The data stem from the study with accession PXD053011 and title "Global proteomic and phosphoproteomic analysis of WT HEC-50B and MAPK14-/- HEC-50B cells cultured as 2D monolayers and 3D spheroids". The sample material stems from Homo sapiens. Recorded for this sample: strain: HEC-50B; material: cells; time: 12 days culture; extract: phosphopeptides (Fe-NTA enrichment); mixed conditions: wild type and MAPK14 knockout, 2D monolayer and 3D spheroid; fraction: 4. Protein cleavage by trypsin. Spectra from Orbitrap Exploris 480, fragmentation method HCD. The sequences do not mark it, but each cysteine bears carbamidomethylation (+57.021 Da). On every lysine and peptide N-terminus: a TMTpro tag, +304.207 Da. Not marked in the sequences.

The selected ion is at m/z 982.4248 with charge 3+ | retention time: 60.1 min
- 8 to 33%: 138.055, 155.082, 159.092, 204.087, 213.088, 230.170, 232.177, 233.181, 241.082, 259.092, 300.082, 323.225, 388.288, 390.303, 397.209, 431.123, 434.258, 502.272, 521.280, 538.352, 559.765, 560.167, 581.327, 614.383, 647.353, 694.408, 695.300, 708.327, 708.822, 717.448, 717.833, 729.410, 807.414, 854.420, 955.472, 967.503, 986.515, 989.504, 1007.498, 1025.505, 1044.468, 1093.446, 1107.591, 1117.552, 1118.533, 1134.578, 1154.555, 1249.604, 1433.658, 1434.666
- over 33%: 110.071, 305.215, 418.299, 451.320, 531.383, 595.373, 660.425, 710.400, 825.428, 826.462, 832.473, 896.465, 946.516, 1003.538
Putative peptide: ILEGDNGMDS(+79.97)DMEEEADDGSK
Assignment confidence: very strong
Mods: phosphorylation on S10
Elemental formula: C103[13C]14H188N25[15N]4O52PS2
Calculated monoisotopic mass: 2944.2488 Da
Mass error: +1.3 ppm
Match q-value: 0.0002
Annotated peaks: 451.320 y1, 538.352 y2, 595.373 y3, 710.400 y4, 825.428 y5, 896.465 y6, 1025.505 y7, 1154.555 y8, 418.299 b1, 531.383 b2, 660.425 b3, 717.448 b4, 832.473 b5, 946.516 b6, 1003.538 b7, 1134.578 b8, 1249.604 b9, 807.414 y5-H2O, 1007.498 y7-H2O, 986.515 b7-NH3, 1117.552 b8-NH3, 1433.658 b11-H3PO4, 390.303 a1, 241.082 internal-EE-H2O, 259.092 internal-EE, 305.215 whole tag, 1434.666 b11-H3PO4 isotope